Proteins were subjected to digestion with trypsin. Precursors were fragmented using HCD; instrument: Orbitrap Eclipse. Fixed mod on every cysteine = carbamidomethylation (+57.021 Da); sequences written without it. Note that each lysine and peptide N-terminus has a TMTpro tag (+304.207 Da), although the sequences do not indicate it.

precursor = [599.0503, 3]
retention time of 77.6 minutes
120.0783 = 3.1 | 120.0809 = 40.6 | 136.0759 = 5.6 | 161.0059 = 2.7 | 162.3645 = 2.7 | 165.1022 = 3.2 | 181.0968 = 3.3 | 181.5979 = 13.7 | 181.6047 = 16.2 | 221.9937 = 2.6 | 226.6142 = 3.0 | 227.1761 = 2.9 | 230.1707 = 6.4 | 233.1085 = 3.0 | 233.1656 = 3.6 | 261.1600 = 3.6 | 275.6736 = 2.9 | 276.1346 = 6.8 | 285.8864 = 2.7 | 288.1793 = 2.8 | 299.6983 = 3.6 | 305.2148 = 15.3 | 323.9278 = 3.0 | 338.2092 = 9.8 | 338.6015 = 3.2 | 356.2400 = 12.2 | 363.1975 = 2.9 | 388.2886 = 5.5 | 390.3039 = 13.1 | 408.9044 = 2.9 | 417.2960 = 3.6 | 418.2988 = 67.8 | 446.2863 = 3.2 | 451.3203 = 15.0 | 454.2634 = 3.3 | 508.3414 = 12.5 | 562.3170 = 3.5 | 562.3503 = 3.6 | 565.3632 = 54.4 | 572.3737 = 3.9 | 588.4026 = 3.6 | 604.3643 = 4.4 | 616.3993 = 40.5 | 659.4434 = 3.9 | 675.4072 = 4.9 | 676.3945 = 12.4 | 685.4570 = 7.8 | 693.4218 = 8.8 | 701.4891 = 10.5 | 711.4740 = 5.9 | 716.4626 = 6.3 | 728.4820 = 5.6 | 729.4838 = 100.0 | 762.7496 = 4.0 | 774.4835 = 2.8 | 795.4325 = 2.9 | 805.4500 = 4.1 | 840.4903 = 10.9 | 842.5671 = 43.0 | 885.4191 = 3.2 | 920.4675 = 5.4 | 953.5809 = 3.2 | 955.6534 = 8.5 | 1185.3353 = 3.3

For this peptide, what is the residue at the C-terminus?
That is lysine (K).

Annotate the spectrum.
451.3203: y1 +K
508.3414: y2 +G
565.3632: y3 +G
693.4218: y4 +Q
840.4903: y5 +F
953.5809: y6 +L
418.2988: b1 +L
616.3993: b3 +PT
729.4838: b4 +L
842.5671: b5 +I
955.6534: b6 +L
675.4072: y4-H2O
676.3945: y4-NH3
711.4740: b4-H2O
390.3039: a1
588.4026: a3
701.4891: a4
227.1761: int LI
233.1656: int LF-CO
261.1600: int LF
276.1346: int FQ
120.0809: F immonium
305.2148: cleaved tag

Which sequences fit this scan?
LPTLILFQGGK (confident, 99%)